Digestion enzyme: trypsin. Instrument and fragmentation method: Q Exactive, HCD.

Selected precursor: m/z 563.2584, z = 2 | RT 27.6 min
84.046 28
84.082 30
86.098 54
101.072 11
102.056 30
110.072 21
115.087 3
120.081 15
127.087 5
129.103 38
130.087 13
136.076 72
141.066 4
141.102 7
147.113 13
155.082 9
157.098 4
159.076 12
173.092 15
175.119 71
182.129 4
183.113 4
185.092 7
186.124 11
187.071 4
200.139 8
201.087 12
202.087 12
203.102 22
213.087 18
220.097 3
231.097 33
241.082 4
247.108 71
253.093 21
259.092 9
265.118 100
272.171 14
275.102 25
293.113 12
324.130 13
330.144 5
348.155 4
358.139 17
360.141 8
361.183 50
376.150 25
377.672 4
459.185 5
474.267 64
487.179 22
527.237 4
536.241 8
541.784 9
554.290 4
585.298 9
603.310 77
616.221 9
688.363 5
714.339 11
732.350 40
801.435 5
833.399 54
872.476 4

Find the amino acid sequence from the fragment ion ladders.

Charge 2+ and m/z 563.2584 put the neutral mass of the precursor at 1124.502 Da.

The y series goes from the C-terminus, and its starting value is water plus a proton (19.018):
y1 175.119: +156.101 = R
y2 361.183: +186.064 = E(+57.02)
y3 474.267: +113.084 = L/I
y4 603.310: +129.043 = E
y5 732.350: +129.040 = E
y6 833.399: +101.049 = T
MH+ exceeds the last y ion by 292.11, corresponding to a gap consistent with E + Y

From these steps alone: [gap 292.11]TEELE[+57.0215]R. Mass does not tell L from I, so L stands for either.

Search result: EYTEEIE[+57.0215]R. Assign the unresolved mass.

EY weighs 292.106, for the gap of 292.11.
Peptide mass: 1124.499 Da (calculated).

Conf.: 0.90
Peak annotations: 84.046 (Imm-E-H2O), 86.098 (Imm-L/I), 102.056 (a1), 136.076 (Imm-Y), 175.119 (y1), 203.102 (int. TE-CO), 213.087 (int. TE-H2O), 231.097 (int. TE), 241.082 (int. EE-H2O), 259.092 (int. EE), 265.118 (a2), 275.102 (b2-H2O), 293.113 (b2), 360.141 (int. TEE), 361.183 (y2), 376.150 (b3-H2O), 474.267 (y3), 585.298 (y4-H2O), 603.310 (y4), 714.339 (y5-H2O), 732.350 (y5), 833.399 (y6)